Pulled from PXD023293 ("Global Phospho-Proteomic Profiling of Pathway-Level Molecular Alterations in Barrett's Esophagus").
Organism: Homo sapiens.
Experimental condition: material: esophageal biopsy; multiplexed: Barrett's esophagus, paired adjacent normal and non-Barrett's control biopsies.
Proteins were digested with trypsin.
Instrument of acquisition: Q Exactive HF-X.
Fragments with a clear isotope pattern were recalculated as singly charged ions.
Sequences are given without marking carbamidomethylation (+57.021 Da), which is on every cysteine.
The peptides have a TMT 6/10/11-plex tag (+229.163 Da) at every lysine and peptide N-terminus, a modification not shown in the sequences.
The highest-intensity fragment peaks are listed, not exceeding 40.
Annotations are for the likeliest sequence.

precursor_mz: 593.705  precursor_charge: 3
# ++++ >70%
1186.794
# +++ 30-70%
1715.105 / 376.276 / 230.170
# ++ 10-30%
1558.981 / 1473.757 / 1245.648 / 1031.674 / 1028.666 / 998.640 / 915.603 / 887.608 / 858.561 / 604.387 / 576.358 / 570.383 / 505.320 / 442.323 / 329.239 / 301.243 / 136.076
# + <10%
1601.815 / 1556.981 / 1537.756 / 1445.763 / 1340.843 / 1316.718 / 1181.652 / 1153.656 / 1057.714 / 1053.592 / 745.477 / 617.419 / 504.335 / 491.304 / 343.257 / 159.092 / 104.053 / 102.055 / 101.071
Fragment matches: 101.071 imm. Q, 104.053 imm. M, 230.170 intact tag, 376.276 y1, 491.304 y2, 604.387 y3, 887.608 a4, 915.603 b4, 998.640 b5-CH4SO
Potential peptides: {"KLSQM[Oxidation]ILDK": "probable, 90%"}
Chemical formula: C71[13C]12H146N15[15N]3O21S
Calculated mass: 1778.0944 Da
Matched intensity: 28%
Backbone bonds with an ion: 4 of 8
Protein match: 26S proteasome non-ATPase regulatory subunit 11 (PSMD11, O00231)
Taxon: Homo sapiens